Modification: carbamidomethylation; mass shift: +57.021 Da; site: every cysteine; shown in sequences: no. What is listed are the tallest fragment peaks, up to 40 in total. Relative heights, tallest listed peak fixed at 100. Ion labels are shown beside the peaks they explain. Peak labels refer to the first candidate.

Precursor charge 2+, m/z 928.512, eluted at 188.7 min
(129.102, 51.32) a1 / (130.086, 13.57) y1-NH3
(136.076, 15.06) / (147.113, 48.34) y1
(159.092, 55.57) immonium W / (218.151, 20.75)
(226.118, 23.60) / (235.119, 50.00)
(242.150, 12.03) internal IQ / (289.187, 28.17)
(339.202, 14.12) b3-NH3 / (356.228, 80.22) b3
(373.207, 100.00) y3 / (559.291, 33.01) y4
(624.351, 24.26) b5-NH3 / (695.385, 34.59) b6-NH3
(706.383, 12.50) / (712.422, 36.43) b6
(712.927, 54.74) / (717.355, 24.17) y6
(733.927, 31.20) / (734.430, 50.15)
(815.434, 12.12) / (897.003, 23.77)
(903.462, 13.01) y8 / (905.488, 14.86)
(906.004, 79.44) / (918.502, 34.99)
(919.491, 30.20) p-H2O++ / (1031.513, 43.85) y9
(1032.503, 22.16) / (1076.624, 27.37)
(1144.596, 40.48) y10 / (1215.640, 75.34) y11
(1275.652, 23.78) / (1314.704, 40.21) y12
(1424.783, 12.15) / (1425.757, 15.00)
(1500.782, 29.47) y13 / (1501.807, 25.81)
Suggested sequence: [Carbamyl]-LAKWVAIQSVSAWPEK 99%
Modifications: carbamylation on the N-terminus; Calculated monoisotopic mass: 1854.9992 Da; Intensity explained: 58%; Bonds covered: 10 of 15; Protein match: Cytosolic non-specific dipeptidase (CNDP2, Q96KP4); Residues: 22-37; Taxon: Homo sapiens

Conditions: Species of origin: Homo sapiens. The protease here was trypsin. Fragmentation technique: HCD.